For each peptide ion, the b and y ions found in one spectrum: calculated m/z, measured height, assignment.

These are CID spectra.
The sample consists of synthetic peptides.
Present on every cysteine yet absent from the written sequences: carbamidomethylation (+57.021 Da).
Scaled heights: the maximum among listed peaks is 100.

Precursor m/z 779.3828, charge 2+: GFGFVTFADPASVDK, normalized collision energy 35
262.119 ... 7 <b(3)>
262.140 ... 7 <y(2)>
361.208 ... 5 <y(3)>
409.187 ... 8 <b(4)>
448.240 ... 4 <y(4)>
475.235 ... 1 <y(9)^2>
508.255 ... 22 <b(5)>
519.277 ... 1 <y(5)>
525.759 ... 1 <y(10)^2>
575.293 ... 1 <y(11)^2>
609.303 ... 14 <b(6)>
616.330 ... 35 <y(6)>
648.827 ... 2 <y(12)^2>
677.338 ... 2 <y(13)^2>
731.357 ... 42 <y(7)>
750.872 ... 1 <y(14)^2>
756.372 ... 15 <b(7)>
802.394 ... 50 <y(8)>
827.409 ... 12 <b(8)>
942.436 ... 17 <b(9)>
949.463 ... 44 <y(9)>
1039.488 ... 1 <b(10)>
1050.510 ... 100 <y(10)>
1110.526 ... 4 <b(11)>
1149.579 ... 38 <y(11)>
1197.557 ... 3 <b(12)>
1296.626 ... 8 <b(13)>
1296.647 ... 8 <y(12)>
1353.668 ... 3 <y(13)>
1411.653 ... 3 <b(14)>

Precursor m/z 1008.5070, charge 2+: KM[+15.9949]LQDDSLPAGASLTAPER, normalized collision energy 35
304.162 ... 1 <y(2)>
389.222 ... 1 <b(3)>
401.214 ... 11 <y(3)>
451.241 ... 1 <y(9)^2>
472.251 ... 7 <y(4)>
486.759 ... 1 <y(10)^2>
517.280 ... 1 <b(4)>
535.285 ... 1 <y(11)^2>
558.274 ... 1 <b(10)^2>
573.299 ... 6 <y(5)>
586.784 ... 1 <b(11)^2>
622.303 ... 1 <b(12)^2>
632.307 ... 9 <b(5)>
635.344 ... 1 <y(13)^2>
665.819 ... 1 <b(13)^2>
686.383 ... 4 <y(6)>
722.361 ... 1 <b(14)^2>
747.334 ... 15 <b(6)>
750.370 ... 1 <y(15)^2>
772.885 ... 1 <b(15)^2>
773.415 ... 12 <y(7)>
814.400 ... 1 <y(16)^2>
834.366 ... 2 <b(7)>
844.452 ... 3 <y(8)>
870.942 ... 1 <y(17)^2>
901.474 ... 13 <y(9)>
921.451 ... 1 <b(18)^2>
944.459 ... 6 <y(18)^2>
947.450 ... 30 <b(8)>
972.511 ... 6 <y(10)>
1044.503 ... 1 <b(9)>
1069.564 ... 100 <y(11)>
1115.540 ... 3 <b(10)>
1172.562 ... 2 <b(11)>
1182.648 ... 9 <y(12)>
1243.599 ... 5 <b(12)>
1269.680 ... 34 <y(13)>
1330.631 ... 1 <b(13)>
1384.707 ... 21 <y(14)>
1443.715 ... 3 <b(14)>
1499.734 ... 9 <y(15)>
1544.762 ... 3 <b(15)>
1615.800 ... 8 <b(16)>
1627.792 ... 3 <y(16)>
1712.852 ... 1 <b(17)>
1740.876 ... 6 <y(17)>
1841.895 ... 3 <b(18)>
1887.912 ... 1 <y(18)>

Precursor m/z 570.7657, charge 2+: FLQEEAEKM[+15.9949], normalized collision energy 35
166.053 ... 11 <y(1)>
261.160 ... 39 <b(2)>
294.148 ... 49 <y(2)>
312.139 ... 2 <y(5)^2>
376.660 ... 1 <y(6)^2>
389.218 ... 28 <b(3)>
423.191 ... 51 <y(3)>
440.689 ... 81 <y(7)^2>
488.243 ... 8 <b(8)^2>
494.228 ... 59 <y(4)>
497.232 ... 18 <y(8)^2>
518.261 ... 22 <b(4)>
623.271 ... 45 <y(5)>
647.304 ... 24 <b(5)>
718.341 ... 25 <b(6)>
752.313 ... 96 <y(6)>
847.383 ... 56 <b(7)>
880.372 ... 100 <y(7)>
975.478 ... 61 <b(8)>
993.456 ... 5 <y(8)>

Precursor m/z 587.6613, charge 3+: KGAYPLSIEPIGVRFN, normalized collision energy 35
186.124 ... 1 <b(2)>
218.619 ... 1 <y(3)^2>
257.161 ... 1 <b(3)>
259.142 ... 1 <b(5)^2>
268.153 ... 1 <y(4)^2>
280.129 ... 3 <y(2)>
296.664 ... 1 <y(5)^2>
315.684 ... 1 <b(6)^2>
353.206 ... 1 <y(6)^2>
359.200 ... 1 <b(7)^2>
401.732 ... 100 <y(7)^2>
415.742 ... 5 <b(8)^2>
420.224 ... 8 <b(4)>
436.230 ... 11 <y(3)>
466.253 ... 12 <y(8)^2>
480.263 ... 32 <b(9)^2>
517.277 ... 1 <b(5)>
522.795 ... 4 <y(9)^2>
528.790 ... 20 <b(10)^2>
535.299 ... 11 <y(4)>
566.311 ... 2 <y(10)^2>
592.320 ... 10 <y(5)>
613.843 ... 17 <b(12)^2>
622.854 ... 1 <y(11)^2>
630.361 ... 6 <b(6)>
663.377 ... 14 <b(13)^2>
671.380 ... 2 <y(12)^2>
705.404 ... 7 <y(6)>
717.393 ... 8 <b(7)>
741.427 ... 18 <b(14)^2>
788.430 ... 1 <y(14)^2>
802.457 ... 52 <y(7)>
814.962 ... 13 <b(15)^2>
816.941 ... 1 <y(15)^2>
830.477 ... 15 <b(8)>
931.500 ... 3 <y(8)>
959.520 ... 54 <b(9)>
1044.584 ... 1 <y(9)>
1056.572 ... 1 <b(10)>
1131.616 ... 1 <y(10)>
1169.656 ... 1 <b(11)>
1226.678 ... 1 <b(12)>

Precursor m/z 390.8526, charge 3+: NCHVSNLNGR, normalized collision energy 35
173.595 ... 2 <y(3)^2>
175.119 ... 3 <y(1)>
206.574 ... 1 <b(3)^2>
230.137 ... 12 <y(4)^2>
232.140 ... 27 <y(2)>
256.108 ... 3 <b(4)^2>
275.081 ... 4 <b(2)>
287.159 ... 7 <y(5)^2>
299.624 ... 13 <b(5)^2>
330.675 ... 11 <y(6)^2>
346.183 ... 100 <y(3)>
356.645 ... 17 <b(6)^2>
412.140 ... 5 <b(3)>
413.187 ... 21 <b(7)^2>
448.738 ... 15 <y(8)^2>
459.267 ... 24 <y(4)>
470.209 ... 8 <b(8)^2>
511.208 ... 8 <b(4)>
528.754 ... 21 <y(9)^2>
573.310 ... 15 <y(5)>
598.240 ... 7 <b(5)>
660.342 ... 2 <y(6)>
712.283 ... 12 <b(6)>
759.411 ... 1 <y(7)>
825.367 ... 2 <b(7)>

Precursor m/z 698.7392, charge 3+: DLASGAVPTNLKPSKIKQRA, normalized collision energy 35
229.118 ... 5 <b(2)>
246.156 ... 1 <y(2)>
300.155 ... 4 <b(3)>
308.200 ... 1 <y(5)^2>
372.248 ... 1 <y(6)^2>
374.215 ... 1 <y(3)>
387.187 ... 2 <b(4)>
444.209 ... 1 <b(5)>
464.290 ... 2 <y(8)^2>
502.310 ... 1 <y(4)>
515.246 ... 4 <b(6)>
528.338 ... 1 <y(9)^2>
584.322 ... 1 <b(12)^2>
614.314 ... 9 <b(7)>
615.394 ... 3 <y(5)>
632.848 ... 1 <b(13)^2>
641.901 ... 2 <y(11)^2>
676.364 ... 2 <b(14)^2>
692.425 ... 1 <y(12)^2>
711.367 ... 1 <b(8)>
740.952 ... 100 <y(13)^2>
790.486 ... 32 <y(14)^2>
796.954 ... 1 <b(16)^2>
812.415 ... 1 <b(9)>
826.004 ... 18 <y(15)^2>
830.521 ... 1 <y(7)>
854.515 ... 47 <y(16)^2>
898.031 ... 70 <y(17)^2>
925.031 ... 5 <b(18)^2>
926.458 ... 1 <b(10)>
927.573 ... 3 <y(8)>
933.550 ... 45 <y(18)^2>
990.092 ... 1 <y(19)^2>
1039.542 ... 1 <b(11)>
1055.668 ... 1 <y(9)>
1167.637 ... 1 <b(12)>
1168.752 ... 1 <y(10)>
1264.690 ... 1 <b(13)>
1282.795 ... 1 <y(11)>
1383.843 ... 1 <y(12)>
1480.896 ... 1 <y(13)>

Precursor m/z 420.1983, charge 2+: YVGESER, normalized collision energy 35
175.119 ... 2 <y(1)>
260.622 ... 1 <y(4)^2>
263.139 ... 28 <b(2)>
289.132 ... 1 <y(5)^2>
304.162 ... 2 <y(2)>
320.160 ... 3 <b(3)>
391.194 ... 12 <y(3)>
449.203 ... 5 <b(4)>
520.236 ... 3 <y(4)>
536.235 ... 2 <b(5)>
577.258 ... 100 <y(5)>
665.278 ... 1 <b(6)>
676.326 ... 5 <y(6)>

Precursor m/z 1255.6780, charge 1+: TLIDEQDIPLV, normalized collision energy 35
441.307 ... 2 <y(4)>
443.250 ... 4 <b(4)>
556.334 ... 9 <y(5)>
572.293 ... 2 <b(5)>
684.393 ... 7 <y(6)>
700.351 ... 8 <b(6)>
813.435 ... 6 <y(7)>
815.378 ... 32 <b(7)>
928.462 ... 100 <y(8)>
1025.515 ... 6 <b(9)>
1138.599 ... 19 <b(10)>

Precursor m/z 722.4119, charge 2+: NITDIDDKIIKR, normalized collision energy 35
228.134 ... 7 <b(2)>
303.214 ... 6 <y(2)>
329.182 ... 4 <b(3)>
386.756 ... 4 <y(6)^2>
416.298 ... 16 <y(3)>
444.209 ... 14 <b(4)>
444.269 ... 14 <y(7)^2>
500.811 ... 15 <y(8)^2>
514.767 ... 1 <b(9)^2>
529.382 ... 14 <y(4)>
557.293 ... 9 <b(5)>
558.325 ... 9 <y(9)^2>
608.848 ... 100 <y(10)^2>
657.477 ... 56 <y(5)>
665.390 ... 8 <y(11)^2>
672.320 ... 7 <b(6)>
772.504 ... 27 <y(6)>
787.347 ... 7 <b(7)>
887.531 ... 35 <y(7)>
915.442 ... 3 <b(8)>
1000.615 ... 29 <y(8)>
1028.526 ... 9 <b(9)>
1115.642 ... 22 <y(9)>
1141.610 ... 5 <b(10)>
1216.690 ... 31 <y(10)>
1269.705 ... 5 <b(11)>

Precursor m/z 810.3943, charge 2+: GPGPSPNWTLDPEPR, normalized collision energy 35
272.172 ... 22 <y(2)>
309.156 ... 1 <b(4)>
396.188 ... 1 <b(5)>
401.214 ... 1 <y(3)>
414.217 ... 1 <y(7)^2>
493.241 ... 1 <b(6)>
498.267 ... 100 <y(4)>
507.256 ... 1 <y(8)^2>
564.278 ... 1 <y(9)^2>
607.283 ... 1 <b(7)>
613.294 ... 8 <y(5)>
656.320 ... 1 <y(11)^2>
704.846 ... 5 <y(12)^2>
726.378 ... 2 <y(6)>
733.357 ... 7 <y(13)^2>
781.884 ... 2 <y(14)^2>
793.363 ... 7 <b(8)>
827.426 ... 5 <y(7)>
894.410 ... 1 <b(9)>
1007.495 ... 2 <b(10)>
1013.505 ... 4 <y(8)>
1122.521 ... 86 <b(11)>
1127.548 ... 1 <y(9)>
1219.574 ... 1 <b(12)>
1224.601 ... 10 <y(10)>
1311.633 ... 1 <y(11)>
1348.617 ... 8 <b(13)>
1408.686 ... 1 <y(12)>
1445.670 ... 1 <b(14)>
1465.707 ... 2 <y(13)>